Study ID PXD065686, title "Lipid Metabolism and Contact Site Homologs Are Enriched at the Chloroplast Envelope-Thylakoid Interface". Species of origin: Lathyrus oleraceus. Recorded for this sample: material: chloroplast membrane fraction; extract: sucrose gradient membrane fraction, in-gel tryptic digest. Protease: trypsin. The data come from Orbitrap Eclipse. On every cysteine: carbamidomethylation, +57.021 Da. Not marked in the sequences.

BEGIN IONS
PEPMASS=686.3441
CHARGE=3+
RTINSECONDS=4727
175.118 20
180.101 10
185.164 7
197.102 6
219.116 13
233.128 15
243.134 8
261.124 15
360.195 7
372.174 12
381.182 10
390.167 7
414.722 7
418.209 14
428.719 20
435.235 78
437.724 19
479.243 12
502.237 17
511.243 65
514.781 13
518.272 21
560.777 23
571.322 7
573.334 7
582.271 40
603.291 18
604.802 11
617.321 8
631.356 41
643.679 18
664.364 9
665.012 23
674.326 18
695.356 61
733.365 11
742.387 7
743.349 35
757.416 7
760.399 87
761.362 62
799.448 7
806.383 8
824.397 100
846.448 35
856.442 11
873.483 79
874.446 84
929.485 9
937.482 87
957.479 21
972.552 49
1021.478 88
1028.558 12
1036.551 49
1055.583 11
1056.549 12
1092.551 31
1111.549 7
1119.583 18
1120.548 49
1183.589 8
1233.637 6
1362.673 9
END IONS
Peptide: GRPYEASLM(ox)VLELM(ox)PYR
Match probability: 99%
Error: -0.8 ppm | Cleavages seen: 11 of 16 | Species: Pisum sativum
Ion assignments:
- y1, 175.118
- y3, 435.235
- y4, 582.271
- y5, 695.356
- y6, 824.397
- y7, 937.482
- y8, 1036.551
- y9, 1183.589
- b5, 603.291
- b6, 674.326
- b7, 761.362
- b7++, 381.182
- b8, 874.446
- b8++, 437.724
- b9, 1021.478
- b9++, 511.243
- b10, 1120.548
- b10++, 560.777
- b11, 1233.637
- b11++, 617.321
- b12, 1362.673
- y3-NH3, 418.209
- y4-CH4SO, 518.272
- y5-CH4SO, 631.356
- y6-CH4SO, 760.399
- y6-H2O, 806.383
- y7-CH4SO, 873.483
- y8-CH4SO, 972.552
- y9-CH4SO, 1119.583
- b2-NH3, 197.102
- b7-H2O, 743.349
- b7-H2O++, 372.174
- b8-H2O++, 428.719
- b9-CH4SO, 957.479
- b9-H2O++, 502.237
- b10-CH4SO, 1056.549
- a7, 733.365
- a8, 846.448
- a10, 1092.551
- p-CH4SO+++, 665.012
- int(PY-CO), 233.128
- int(LE), 243.134
- int(PY), 261.124
- int(LM(ox)V), 360.195
- int(PYE), 390.167